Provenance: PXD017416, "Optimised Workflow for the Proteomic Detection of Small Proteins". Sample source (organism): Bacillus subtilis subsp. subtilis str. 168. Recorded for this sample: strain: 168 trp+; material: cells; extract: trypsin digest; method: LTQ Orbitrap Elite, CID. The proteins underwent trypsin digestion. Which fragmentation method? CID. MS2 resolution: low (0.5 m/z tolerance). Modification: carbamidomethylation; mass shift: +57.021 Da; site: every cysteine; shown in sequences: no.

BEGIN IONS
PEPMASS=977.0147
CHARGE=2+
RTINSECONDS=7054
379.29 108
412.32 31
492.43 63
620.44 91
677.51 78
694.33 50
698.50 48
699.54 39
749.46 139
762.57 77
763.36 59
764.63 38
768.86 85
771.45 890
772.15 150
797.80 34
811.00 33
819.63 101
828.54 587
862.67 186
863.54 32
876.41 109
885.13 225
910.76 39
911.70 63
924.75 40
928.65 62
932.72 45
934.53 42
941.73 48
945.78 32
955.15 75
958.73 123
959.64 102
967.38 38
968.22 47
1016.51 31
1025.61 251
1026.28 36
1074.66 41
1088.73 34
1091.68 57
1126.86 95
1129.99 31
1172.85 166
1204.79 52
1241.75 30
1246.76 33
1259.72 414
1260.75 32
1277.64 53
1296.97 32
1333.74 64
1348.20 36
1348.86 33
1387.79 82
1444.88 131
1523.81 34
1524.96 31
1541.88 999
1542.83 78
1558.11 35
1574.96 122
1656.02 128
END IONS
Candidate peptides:
* AILNPGQSFYLEQITMK 99%
PTMs: none | Calculated mass: 1952.0077 Da | Matched intensity: 76% | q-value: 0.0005 | Protein: Surfactin synthase subunit 3 (srfAC, Q08787) | Location: 26-42 | Species: Bacillus subtilis | Termini: one end was not made by the enzyme | Residues whose order the peaks leave open: Q13-I14, T15-K17
Fragment annotation: 379.29 is y3 +TMK, 620.44 is y5 +QI, 749.46 is y6 +E, 862.67 is y7 +L, 1025.61 is y8 +Y, 1172.85 is y9 +F, 1259.72 is y10 +S, 1387.79 is y11 +Q, 1444.88 is y12 +G, 1541.88 is y13 +P, 771.45 is y13++, 1656.02 is y14 +N, 828.54 is y14++, 885.13 is y15++ +L, 941.73 is y16++ +I, 412.32 is b4, 928.65 is b9, 1091.68 is b10 +Y, 1204.79 is b11 +L, 1333.74 is b12 +E, 1574.96 is b14 +QI, 1241.75 is y10-H2O, 1523.81 is y13-H2O, 819.63 is y14-H2O++, 677.51 is b7-NH3, 764.63 is b8-NH3, 911.70 is b9-NH3, 1074.66 is b10-NH3, 968.22 is precursor-H2O++, 863.54 is y7 iso1, 1260.75 is y10 iso1, 1524.96 is y13-H2O iso1, 1542.83 is y13 iso1